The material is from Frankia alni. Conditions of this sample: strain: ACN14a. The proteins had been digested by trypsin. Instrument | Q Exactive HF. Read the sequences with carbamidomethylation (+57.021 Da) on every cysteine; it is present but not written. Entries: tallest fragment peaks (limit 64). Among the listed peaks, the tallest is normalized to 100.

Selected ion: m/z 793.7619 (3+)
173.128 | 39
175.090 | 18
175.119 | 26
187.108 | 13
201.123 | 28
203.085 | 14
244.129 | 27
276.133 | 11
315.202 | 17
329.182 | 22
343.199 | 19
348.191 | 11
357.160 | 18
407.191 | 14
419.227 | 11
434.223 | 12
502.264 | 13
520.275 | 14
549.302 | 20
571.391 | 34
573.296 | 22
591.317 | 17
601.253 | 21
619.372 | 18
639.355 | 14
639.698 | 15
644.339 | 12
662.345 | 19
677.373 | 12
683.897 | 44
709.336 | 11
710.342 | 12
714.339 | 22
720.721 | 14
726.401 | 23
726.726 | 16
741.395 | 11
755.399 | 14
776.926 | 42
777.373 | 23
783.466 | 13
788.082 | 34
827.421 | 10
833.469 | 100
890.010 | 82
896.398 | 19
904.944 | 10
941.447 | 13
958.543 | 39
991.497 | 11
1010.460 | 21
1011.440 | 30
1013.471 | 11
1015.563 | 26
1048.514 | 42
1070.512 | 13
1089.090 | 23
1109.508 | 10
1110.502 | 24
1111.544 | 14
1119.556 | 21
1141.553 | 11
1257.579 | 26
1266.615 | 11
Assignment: AMFNHLIADEANRLPDVIALR
Reliability: 99%
Modified residues: none; Molecular formula: C105H171N31O30S; Monoisotopic mass: 2378.2529 Da; Error: +4.6 ppm; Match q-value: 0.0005; Protein match: Hydrolase (FRAAL3408, Q0RKA6); Taxon: Frankia alni; Precursor neutral mass: 2378.264 Da; Order not fixed by the main ion series: A1-M2, A8-D9, A11-L14, P15-D16, V17-L20
Peak assignments:
y1: 175.119
y5: 571.391
y7: 783.466
y11^2: 619.372
y12^2: 683.897
y14^2: 776.926
y15^2: 833.469
y16^2: 890.010
y17^2: 958.543
y18^2: 1015.563
y18^3: 677.373
y19^2: 1089.090
y19^3: 726.401
b2: 203.085
b5: 601.253
b6: 714.339
b7: 827.421
b16^2: 904.944
a2: 175.090
p-NH3^3: 788.082